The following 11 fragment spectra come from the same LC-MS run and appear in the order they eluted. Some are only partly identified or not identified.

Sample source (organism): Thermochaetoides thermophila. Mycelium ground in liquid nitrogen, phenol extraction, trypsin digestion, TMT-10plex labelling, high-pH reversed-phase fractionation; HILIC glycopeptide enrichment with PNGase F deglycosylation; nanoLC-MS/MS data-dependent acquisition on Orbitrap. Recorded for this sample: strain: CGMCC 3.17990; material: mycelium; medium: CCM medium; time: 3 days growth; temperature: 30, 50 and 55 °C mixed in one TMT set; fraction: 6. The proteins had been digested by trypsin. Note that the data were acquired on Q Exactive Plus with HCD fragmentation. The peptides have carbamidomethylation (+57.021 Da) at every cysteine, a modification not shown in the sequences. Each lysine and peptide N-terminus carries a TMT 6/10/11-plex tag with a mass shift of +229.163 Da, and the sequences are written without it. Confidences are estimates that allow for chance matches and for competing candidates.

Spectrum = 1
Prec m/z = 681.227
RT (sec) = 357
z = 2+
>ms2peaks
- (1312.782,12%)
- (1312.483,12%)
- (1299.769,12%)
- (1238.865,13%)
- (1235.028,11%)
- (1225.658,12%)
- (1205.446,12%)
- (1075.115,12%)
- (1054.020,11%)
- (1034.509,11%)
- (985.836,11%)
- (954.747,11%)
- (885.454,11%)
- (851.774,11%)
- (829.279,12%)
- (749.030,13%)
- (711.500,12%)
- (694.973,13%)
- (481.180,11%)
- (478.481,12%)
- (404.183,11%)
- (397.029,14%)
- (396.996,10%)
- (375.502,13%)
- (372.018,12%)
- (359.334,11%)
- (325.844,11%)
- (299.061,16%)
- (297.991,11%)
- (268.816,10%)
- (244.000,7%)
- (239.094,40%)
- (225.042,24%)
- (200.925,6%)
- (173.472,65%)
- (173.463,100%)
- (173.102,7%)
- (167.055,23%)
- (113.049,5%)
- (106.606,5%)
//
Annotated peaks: no assignments
Sequences that fit: not identified

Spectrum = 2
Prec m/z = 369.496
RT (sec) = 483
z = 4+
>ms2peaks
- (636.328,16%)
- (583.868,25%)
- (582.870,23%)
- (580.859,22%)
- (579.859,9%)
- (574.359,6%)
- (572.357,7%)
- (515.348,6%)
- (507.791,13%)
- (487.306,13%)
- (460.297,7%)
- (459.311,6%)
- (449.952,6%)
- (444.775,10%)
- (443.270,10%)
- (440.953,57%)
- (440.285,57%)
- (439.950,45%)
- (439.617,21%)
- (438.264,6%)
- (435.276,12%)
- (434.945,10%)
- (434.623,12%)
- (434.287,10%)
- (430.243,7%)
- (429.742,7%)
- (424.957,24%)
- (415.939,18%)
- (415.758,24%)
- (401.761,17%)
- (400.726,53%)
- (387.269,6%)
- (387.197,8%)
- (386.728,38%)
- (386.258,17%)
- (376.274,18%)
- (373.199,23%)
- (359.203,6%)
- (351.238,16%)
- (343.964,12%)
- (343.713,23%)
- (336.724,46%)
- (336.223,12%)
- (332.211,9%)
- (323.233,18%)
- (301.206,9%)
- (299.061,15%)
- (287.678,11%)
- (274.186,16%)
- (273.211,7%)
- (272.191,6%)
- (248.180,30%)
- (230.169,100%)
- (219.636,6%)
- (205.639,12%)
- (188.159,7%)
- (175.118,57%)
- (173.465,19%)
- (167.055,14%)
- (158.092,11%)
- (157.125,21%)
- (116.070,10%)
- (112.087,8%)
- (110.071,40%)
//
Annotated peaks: 175.118 is y1, 323.233 is y3 2+, 444.775 is y6 2+, 351.238 is b3 2+, 415.758 is b4 2+, 434.287 is b6 3+, 158.092 is y1-NH3, 515.348 is y2-NH3, 112.087 is Imm-R-NH3, 230.169 is whole tag, 434.623 is b6 3+ iso1
Sequences that fit: {"KGGELKR": 0.55, "something unlisted": 0.45}

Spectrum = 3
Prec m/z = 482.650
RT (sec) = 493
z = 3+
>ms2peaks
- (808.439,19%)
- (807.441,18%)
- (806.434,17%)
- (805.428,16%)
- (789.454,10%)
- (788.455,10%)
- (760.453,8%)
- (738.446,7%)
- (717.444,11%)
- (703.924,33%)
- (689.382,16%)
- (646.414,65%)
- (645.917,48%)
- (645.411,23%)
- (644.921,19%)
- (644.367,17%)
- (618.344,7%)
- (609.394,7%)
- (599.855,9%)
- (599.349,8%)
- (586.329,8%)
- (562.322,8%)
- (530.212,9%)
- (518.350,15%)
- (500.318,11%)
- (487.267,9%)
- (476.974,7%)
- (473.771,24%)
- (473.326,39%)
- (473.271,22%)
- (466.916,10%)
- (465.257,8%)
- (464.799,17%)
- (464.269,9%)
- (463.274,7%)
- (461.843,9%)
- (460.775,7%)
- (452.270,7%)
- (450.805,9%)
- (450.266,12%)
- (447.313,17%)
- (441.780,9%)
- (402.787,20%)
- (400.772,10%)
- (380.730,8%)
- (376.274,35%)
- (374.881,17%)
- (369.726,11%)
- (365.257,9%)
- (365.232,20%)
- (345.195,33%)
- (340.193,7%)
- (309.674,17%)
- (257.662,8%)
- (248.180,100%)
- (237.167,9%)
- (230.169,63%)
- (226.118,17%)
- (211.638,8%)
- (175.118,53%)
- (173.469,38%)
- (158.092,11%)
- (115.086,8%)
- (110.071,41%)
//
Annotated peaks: 376.274 is y1, 447.313 is y2, 518.350 is y3, 646.414 is y4, 717.444 is y5, 365.257 is b3 2+, 400.772 is b4 2+, 464.799 is b5 2+, 500.318 is b6 2+, 476.974 is prec-NH3 3+, 230.169 is whole tag
Sequences that fit: {"KAAAQAAK": 0.70, "something unlisted": 0.30}

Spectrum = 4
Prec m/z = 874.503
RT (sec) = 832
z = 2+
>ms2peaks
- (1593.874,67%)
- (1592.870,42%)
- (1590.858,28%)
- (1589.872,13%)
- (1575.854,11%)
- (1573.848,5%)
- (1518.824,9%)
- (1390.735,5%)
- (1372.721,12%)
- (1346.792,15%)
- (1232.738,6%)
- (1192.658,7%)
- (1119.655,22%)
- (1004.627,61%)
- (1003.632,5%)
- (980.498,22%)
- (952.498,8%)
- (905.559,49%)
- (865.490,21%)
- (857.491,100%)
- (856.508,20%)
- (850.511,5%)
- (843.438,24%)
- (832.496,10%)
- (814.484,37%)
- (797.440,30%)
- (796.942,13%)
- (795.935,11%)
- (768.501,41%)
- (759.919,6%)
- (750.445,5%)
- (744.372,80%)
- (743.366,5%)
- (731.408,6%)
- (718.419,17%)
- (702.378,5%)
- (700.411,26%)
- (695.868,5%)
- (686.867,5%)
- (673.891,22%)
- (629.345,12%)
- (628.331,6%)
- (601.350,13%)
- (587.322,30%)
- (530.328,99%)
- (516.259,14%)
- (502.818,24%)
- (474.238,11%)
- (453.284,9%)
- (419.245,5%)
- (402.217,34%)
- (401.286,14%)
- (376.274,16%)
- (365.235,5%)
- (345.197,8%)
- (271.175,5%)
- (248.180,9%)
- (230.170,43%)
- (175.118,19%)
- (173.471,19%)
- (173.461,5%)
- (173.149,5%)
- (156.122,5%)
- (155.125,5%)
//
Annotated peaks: no assignments
Sequences that fit: not identified

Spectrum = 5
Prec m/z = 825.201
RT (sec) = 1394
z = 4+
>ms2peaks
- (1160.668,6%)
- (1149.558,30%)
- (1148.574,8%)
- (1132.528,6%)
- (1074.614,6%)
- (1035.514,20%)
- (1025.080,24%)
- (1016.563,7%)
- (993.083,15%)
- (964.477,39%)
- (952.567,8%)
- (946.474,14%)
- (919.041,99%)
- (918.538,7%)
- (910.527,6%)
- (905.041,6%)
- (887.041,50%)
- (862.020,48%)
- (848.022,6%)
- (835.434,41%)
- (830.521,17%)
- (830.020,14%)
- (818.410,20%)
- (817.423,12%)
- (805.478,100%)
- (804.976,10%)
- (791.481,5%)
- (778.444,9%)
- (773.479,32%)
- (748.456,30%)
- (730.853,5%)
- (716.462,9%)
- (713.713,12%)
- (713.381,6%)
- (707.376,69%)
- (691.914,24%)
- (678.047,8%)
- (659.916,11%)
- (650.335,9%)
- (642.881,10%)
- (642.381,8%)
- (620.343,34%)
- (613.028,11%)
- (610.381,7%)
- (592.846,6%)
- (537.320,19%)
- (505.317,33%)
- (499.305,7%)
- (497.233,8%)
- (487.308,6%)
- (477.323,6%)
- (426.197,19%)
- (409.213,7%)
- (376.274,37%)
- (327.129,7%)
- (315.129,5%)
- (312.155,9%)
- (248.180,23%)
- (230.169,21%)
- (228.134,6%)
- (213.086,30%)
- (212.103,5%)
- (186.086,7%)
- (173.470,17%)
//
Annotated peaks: no assignments
Sequences that fit: no confident match

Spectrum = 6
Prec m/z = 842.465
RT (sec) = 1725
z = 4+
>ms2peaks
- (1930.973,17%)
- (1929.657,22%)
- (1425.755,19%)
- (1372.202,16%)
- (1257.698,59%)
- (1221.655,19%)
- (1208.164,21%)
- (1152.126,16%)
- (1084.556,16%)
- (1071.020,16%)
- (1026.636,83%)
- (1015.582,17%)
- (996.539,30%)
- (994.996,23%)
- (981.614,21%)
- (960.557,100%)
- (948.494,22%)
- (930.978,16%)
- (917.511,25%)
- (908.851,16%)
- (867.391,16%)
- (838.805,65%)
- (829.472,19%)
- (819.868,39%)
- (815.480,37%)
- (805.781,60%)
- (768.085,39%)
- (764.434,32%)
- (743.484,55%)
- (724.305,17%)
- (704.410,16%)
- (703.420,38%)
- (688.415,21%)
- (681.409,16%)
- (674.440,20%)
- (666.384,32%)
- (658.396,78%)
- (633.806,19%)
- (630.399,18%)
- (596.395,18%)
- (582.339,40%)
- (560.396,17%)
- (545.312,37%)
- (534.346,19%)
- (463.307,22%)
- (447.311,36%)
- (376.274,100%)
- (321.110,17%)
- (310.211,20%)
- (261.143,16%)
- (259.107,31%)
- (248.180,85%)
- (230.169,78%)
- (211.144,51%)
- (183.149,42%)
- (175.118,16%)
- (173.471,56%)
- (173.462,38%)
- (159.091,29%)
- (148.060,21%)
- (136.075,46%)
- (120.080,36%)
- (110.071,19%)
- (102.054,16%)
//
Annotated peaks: no assignments
Sequences that fit: none found

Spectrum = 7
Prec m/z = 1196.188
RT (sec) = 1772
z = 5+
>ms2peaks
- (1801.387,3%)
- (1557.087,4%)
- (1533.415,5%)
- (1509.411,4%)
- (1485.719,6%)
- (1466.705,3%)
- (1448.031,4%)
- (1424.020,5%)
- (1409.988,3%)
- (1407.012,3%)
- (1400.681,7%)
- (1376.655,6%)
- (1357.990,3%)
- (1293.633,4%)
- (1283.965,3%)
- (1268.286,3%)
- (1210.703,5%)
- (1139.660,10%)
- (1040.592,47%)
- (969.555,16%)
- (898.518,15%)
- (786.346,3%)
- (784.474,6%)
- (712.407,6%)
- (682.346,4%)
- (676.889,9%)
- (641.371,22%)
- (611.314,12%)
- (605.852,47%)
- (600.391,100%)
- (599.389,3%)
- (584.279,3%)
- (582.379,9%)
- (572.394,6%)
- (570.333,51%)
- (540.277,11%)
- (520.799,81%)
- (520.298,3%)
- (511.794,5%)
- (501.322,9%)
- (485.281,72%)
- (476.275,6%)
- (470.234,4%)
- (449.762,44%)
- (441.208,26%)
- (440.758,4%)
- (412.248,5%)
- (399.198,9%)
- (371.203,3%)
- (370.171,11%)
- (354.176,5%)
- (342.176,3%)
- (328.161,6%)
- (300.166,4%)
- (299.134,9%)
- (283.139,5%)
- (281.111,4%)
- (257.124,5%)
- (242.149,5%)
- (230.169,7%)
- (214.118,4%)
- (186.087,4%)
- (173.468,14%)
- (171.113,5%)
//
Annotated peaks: no assignments
Sequences that fit: no confident match

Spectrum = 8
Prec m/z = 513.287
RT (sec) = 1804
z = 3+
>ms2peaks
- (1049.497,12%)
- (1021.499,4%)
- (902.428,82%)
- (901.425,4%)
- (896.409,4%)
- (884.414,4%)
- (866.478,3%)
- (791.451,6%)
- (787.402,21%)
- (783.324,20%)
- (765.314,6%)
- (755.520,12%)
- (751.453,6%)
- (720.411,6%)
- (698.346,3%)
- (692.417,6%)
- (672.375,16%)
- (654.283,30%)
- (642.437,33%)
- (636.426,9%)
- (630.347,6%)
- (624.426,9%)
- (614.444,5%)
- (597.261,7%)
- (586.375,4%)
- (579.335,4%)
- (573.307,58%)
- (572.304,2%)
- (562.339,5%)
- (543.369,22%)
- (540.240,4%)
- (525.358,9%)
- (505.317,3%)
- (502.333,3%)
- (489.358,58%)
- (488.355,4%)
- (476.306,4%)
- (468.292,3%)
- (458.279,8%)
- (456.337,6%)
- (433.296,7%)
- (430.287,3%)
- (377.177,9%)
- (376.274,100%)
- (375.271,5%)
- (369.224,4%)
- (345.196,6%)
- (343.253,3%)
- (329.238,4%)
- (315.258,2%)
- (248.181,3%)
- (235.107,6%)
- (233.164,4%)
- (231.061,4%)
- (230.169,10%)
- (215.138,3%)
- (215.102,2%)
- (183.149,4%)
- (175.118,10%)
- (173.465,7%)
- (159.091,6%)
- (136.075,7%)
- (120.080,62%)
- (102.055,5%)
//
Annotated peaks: 376.274 is y1, 489.358 is y2, 636.426 is y3, 751.453 is y4, 866.478 is y5, 345.196 is b1, 458.279 is b2, 573.307 is b3, 672.375 is b4, 787.402 is b5, 902.428 is b6, 1049.497 is b7, 884.414 is b6-H2O, 430.287 is a2, 1021.499 is a7, 215.102 is internal DV, 231.061 is internal DD, 120.080 is Imm-F, 230.169 is whole tag
Sequences that fit: {"DIDVDDFIK": 0.98}

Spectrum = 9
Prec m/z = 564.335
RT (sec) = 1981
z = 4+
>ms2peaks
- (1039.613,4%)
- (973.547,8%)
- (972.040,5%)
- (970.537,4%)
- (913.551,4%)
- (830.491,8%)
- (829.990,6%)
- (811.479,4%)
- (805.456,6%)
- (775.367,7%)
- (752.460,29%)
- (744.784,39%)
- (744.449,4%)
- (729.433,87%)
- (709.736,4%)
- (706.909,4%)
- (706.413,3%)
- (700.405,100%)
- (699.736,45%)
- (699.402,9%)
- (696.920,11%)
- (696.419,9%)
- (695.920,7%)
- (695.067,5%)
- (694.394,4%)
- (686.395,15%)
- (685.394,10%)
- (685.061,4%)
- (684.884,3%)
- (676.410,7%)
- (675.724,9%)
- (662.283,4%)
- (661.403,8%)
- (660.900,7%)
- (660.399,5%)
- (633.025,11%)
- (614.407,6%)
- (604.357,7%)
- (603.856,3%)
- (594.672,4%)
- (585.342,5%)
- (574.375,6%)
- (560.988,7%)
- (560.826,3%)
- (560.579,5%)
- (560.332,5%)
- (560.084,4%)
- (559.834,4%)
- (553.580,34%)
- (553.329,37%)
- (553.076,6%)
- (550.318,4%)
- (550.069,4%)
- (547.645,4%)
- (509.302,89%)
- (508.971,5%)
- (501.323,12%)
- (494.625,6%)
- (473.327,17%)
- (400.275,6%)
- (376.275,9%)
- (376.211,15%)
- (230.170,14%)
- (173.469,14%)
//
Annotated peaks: no assignments
Sequences that fit: none found

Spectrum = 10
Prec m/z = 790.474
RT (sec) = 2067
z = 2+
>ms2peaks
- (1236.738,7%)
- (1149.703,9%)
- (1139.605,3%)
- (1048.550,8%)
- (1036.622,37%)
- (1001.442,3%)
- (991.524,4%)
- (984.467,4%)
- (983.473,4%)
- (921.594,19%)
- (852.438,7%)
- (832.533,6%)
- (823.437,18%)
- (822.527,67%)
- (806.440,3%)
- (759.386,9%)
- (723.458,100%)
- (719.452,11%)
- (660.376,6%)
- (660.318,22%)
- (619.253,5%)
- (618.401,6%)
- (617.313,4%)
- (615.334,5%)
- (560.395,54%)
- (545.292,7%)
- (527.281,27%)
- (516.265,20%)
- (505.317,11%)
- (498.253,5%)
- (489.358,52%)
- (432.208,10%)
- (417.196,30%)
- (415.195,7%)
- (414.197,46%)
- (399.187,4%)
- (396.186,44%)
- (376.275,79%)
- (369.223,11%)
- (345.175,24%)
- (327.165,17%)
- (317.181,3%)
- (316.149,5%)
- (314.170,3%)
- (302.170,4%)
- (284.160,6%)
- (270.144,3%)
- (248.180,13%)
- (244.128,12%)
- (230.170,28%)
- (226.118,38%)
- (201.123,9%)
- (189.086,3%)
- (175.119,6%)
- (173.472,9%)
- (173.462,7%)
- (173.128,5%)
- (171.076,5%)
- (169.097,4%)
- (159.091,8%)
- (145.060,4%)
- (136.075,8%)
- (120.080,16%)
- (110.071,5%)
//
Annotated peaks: no assignments
Sequences that fit: no confident match
Seems to contain ions of: TDITYPAGFMDVITIEK (3+), giving 376.275 is y1, 505.317 is y2, 618.401 is y3, 660.376 is b4, 719.452 is y4, 823.437 is b5, 832.533 is y5, 991.524 is b7, 1048.550 is b8

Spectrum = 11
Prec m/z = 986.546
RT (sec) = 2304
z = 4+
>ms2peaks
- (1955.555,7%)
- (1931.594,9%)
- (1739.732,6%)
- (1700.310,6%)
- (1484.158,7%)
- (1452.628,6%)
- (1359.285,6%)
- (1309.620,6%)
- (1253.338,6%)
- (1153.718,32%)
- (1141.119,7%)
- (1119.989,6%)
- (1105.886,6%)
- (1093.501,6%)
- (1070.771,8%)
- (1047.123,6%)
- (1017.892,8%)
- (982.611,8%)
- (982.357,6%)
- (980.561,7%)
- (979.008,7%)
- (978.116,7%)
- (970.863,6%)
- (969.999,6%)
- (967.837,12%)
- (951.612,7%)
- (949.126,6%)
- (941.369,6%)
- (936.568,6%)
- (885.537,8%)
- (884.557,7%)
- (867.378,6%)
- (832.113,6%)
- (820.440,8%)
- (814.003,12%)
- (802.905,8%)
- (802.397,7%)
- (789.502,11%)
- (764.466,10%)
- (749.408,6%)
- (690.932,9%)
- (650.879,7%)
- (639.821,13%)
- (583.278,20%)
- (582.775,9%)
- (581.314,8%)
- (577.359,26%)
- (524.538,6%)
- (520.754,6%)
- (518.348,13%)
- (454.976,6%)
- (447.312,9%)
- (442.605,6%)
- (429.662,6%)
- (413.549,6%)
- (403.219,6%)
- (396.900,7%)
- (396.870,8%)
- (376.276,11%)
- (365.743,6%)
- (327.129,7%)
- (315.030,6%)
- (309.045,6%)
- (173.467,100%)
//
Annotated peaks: 376.276 is y1, 447.312 is y2, 518.348 is y3, 789.502 is y6, 1153.718 is y10, 577.359 is y10 2+, 581.314 is b3, 749.408 is b5, 820.440 is b6
Sequences that fit: {"TSYPAACNALETLLVQDTALTTLLPPVASALAAK": 0.60, "something unlisted": 0.40}